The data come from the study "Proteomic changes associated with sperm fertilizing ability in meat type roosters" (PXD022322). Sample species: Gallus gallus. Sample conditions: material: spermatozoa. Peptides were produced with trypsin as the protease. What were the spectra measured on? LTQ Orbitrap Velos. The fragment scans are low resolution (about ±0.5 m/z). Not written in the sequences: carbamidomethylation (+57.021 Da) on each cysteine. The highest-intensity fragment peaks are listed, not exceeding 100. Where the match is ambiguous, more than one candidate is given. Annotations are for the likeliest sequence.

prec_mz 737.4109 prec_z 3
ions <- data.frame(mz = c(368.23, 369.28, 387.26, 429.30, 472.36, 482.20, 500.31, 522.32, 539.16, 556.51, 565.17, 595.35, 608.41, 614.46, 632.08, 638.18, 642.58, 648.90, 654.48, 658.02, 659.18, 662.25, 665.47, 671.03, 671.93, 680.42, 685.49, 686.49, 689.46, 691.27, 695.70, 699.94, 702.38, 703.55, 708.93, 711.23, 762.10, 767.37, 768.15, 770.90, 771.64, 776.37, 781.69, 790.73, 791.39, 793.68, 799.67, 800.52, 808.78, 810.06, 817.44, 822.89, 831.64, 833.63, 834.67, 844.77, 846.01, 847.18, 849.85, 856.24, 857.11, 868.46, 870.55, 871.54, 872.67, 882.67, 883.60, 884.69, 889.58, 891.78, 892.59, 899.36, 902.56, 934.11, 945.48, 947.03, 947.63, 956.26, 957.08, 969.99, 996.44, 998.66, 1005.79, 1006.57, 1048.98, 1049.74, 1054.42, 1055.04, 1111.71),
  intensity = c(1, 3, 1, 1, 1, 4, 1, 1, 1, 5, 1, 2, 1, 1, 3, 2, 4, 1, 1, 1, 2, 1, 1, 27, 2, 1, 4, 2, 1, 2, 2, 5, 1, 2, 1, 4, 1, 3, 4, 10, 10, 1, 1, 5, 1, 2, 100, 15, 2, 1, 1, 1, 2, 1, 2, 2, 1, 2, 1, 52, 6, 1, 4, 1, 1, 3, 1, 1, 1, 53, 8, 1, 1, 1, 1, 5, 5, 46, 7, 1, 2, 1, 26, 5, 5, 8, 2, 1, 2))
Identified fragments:
685.49 y5
556.51 y9²⁺
770.90 y14²⁺
799.67 y15²⁺
856.24 y16²⁺
891.78 y17²⁺
956.26 y18²⁺
1005.79 y19²⁺
595.35 b6-H2O
686.49 y5 13C
First choice: LSVEALGSLGGDLKGKYYALR (99%)
PTMs: none; Elemental formula: C100H164N26O30; Mass error: +0.1 ppm; Observed mass: 2209.211 Da